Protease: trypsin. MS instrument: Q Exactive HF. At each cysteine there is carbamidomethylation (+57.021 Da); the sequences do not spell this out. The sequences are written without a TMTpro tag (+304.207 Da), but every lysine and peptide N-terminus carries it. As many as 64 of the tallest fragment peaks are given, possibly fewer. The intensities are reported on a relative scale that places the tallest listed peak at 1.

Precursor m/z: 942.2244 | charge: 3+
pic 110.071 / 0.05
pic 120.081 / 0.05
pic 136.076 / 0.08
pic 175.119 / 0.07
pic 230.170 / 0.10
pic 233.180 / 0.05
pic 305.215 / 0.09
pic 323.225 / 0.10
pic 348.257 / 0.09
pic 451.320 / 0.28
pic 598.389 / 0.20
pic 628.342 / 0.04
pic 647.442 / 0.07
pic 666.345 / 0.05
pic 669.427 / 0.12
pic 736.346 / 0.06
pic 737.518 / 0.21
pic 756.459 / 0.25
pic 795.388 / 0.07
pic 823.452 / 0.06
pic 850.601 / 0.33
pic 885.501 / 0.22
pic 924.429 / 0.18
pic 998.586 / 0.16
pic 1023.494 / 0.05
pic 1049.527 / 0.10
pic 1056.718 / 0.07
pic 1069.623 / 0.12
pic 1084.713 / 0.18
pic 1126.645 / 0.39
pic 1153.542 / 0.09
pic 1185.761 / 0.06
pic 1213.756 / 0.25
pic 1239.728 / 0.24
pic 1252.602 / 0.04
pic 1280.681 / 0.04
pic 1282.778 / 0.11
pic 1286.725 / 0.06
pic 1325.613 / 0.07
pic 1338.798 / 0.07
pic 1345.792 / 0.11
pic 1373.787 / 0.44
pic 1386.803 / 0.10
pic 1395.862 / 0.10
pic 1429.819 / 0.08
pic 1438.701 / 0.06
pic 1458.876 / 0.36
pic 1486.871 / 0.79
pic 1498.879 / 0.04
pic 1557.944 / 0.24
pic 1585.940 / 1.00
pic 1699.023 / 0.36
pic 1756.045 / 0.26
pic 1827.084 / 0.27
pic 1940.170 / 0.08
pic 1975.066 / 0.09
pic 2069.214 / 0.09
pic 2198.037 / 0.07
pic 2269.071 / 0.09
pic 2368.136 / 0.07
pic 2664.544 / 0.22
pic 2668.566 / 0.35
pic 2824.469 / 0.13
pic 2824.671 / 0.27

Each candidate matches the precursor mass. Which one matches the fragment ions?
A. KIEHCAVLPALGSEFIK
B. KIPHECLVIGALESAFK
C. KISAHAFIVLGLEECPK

Candidate B. How many b and y ions does each candidate match? 4 for A, 23 for B and 4 for C.

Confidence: 99%
Matched peaks: 110.071 [immonium H], 120.081 [immonium F], 305.215 [tag ion], 451.320 [y1], 598.389 [y2], 669.427 [y3], 736.346 [int PHECLV], 737.518 [b1], 756.459 [y4], 850.601 [b2], 885.501 [y5], 998.586 [y6], 1056.718 [a4], 1069.623 [y7], 1084.713 [b4], 1126.645 [y8], 1185.761 [a5], 1213.756 [b5], 1239.728 [y9], 1338.798 [y10], 1345.792 [a6], 1373.787 [b6], 1458.876 [a7], 1486.871 [b7], 1557.944 [a8], 1585.940 [b8], 1699.023 [b9], 1756.045 [b10], 1827.084 [b11], 1940.170 [b12], 1975.066 [y15], 2069.214 [b13], 2824.671 [precursor]